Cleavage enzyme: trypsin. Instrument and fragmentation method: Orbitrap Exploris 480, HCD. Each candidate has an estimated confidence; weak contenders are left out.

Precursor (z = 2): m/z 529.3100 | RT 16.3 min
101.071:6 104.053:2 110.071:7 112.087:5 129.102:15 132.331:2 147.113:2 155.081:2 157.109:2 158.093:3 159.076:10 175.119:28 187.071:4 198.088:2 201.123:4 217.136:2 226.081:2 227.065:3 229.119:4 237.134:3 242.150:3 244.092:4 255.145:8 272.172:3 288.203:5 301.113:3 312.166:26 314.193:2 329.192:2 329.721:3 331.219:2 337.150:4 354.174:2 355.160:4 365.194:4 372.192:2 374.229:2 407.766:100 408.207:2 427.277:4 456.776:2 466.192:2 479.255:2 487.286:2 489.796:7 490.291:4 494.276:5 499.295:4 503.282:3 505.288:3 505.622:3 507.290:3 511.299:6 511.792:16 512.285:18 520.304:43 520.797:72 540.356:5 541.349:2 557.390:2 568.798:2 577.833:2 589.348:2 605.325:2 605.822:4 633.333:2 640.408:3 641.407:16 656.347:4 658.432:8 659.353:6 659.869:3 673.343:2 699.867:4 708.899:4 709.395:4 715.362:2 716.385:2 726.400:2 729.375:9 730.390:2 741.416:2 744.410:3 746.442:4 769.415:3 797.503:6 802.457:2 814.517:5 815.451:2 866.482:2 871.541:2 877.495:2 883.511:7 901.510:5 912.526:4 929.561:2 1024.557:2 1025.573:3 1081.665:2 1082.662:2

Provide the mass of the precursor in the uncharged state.
The m/z less the proton mass (1.00728), all multiplied by 2, is 1056.605 Da.

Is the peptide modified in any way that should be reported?
None.

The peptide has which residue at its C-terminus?
R, that is, arginine.

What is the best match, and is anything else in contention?
1. QDGVTLLRR | firm, 99%

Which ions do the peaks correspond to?
* 175.119 = y1+
* 331.219 = y2+
* 557.390 = y4+
* 658.432 = y5+
* 329.721 = y5++
* 814.517 = y7+
* 407.766 = y7++
* 929.561 = y8+
* 244.092 = b2+
* 301.113 = b3+
* 157.109 = y1-H2O+
* 158.093 = y1-NH3+
* 314.193 = y2-NH3+
* 427.277 = y3-NH3+
* 540.356 = y4-NH3+
* 641.407 = y5-NH3+
* 797.503 = y7-NH3+
* 912.526 = y8-NH3+
* 226.081 = b2-H2O+
* 227.065 = b2-NH3+
* 709.395 = b7-H2O+
* 866.482 = b8-NH3+
* 101.071 = a1+
* 520.304 = prec-H2O++
* 520.797 = prec-NH3++
* 201.123 = int. VT
* 112.087 = imm(R-NH3)

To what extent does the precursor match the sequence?
Since the calculated m/z is 529.3093, the error works out to +1.4 ppm.

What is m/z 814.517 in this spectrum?
At m/z 814.517: y7+, corresponding to the last 7 residues (GVTLLRR), charge 1+.